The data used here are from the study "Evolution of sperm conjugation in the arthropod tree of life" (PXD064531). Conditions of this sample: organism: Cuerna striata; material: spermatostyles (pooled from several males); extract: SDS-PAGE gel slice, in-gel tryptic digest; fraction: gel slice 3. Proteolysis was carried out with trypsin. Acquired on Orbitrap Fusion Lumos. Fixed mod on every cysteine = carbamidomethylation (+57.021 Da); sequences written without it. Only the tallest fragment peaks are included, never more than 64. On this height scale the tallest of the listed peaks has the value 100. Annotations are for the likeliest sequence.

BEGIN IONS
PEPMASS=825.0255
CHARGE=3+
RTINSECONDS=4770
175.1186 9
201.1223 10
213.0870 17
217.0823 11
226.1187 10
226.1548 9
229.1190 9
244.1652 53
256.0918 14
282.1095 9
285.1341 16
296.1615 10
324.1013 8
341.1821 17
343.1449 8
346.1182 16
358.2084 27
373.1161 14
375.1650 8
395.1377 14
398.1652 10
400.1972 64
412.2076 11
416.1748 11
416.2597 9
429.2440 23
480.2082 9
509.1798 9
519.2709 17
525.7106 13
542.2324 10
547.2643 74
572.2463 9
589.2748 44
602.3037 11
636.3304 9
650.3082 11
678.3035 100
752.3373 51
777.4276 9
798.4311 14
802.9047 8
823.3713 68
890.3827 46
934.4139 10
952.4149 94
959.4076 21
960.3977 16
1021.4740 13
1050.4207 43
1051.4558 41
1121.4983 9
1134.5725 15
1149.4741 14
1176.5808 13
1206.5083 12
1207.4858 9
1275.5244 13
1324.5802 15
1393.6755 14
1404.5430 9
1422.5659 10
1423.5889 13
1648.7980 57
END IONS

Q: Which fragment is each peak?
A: 244.17 (y_2 +PK), 358.21 (y_3 +N), 429.24 (y_4 +A), 589.27 (y_5 +C), 752.34 (y_6 +Y), 823.37 (y_7 +A), 952.41 (y_8 +E), 1324.58 (y_12), 400.20 (b_3 +YVH), 547.26 (b_4 +F), 678.30 (b_5 +M), 890.38 (b_7 +PD), 1050.42 (b_8 +C), 525.71 (b_8++), 1149.47 (b_9 +V), 1206.51 (b_10 +G), 1422.57 (b_12 +SE), 226.15 (y_2-H2O), 341.18 (y_3-NH3), 572.25 (y_5-NH3), 934.41 (y_8-H2O), 1275.52 (b_11-H2O), 519.27 (a_4), 650.31 (a_5), 201.12 (EV-CO internal), 213.09 (PD internal), 217.08 (SE internal), 229.12 (EV internal), 285.13 (HF internal), 324.10 (YC internal), 346.12 (CAN internal), 373.12 (PDC internal), 395.14 (AYC internal), 416.17 (HFM internal), 509.18 (YCAN internal)

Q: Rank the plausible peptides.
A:
* YVHFMPDCVGSEVEAYCANPK 99%

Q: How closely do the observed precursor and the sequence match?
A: We calculate m/z 825.0256, so the error is -0.1 ppm.

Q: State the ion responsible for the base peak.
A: The peak at m/z 678.3035 is assigned to b_5, which represents the first 5 residues (YVHFM), charge 1+.

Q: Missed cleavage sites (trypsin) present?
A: None were missed.